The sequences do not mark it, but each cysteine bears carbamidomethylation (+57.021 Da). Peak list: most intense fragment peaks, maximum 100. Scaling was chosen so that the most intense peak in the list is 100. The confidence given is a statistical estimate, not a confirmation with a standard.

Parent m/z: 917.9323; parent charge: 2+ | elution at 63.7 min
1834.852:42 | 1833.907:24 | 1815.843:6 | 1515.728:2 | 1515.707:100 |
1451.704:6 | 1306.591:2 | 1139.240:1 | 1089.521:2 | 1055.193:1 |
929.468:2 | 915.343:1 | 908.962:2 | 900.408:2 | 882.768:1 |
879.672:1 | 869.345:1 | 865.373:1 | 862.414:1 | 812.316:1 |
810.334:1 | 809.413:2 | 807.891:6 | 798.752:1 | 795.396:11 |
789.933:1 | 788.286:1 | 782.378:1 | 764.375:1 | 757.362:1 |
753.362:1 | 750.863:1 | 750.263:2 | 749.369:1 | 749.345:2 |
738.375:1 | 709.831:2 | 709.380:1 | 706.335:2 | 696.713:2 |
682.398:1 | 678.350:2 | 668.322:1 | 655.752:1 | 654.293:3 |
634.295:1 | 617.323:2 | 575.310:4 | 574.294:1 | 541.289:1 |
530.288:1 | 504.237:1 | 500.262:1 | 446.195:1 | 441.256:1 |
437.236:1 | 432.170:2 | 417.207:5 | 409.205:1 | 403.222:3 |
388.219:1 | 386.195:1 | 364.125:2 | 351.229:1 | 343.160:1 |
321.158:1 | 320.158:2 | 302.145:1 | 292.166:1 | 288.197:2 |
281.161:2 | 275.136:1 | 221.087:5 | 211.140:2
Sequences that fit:
1) GYVPLSEM[Oxidation]FGYATDLR (firm)
Mods: oxidation on M8; Monoisotopic mass: 1833.8607 Da; Precursor error: -5.8 ppm; Explained intensity: 66%; Cleavages seen: 10 of 15
Fragment assignments: 288.197 = y2; 403.222 = y3; 575.310 = y5; 738.375 = y6; 795.396 = y7; 709.831 = y12(2+); 1515.707 = y13; 807.891 = y14(2+); 221.087 = b2; 320.158 = b3; 417.207 = b4; 530.288 = b5; 617.323 = b6; 386.195 = y3-NH3; 1451.704 = y13-CH4SO; 749.345 = y13-H2O(2+); 302.145 = b3-H2O; 292.166 = a3; 1834.852 = precursor

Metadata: Proteins were subjected to digestion with trypsin.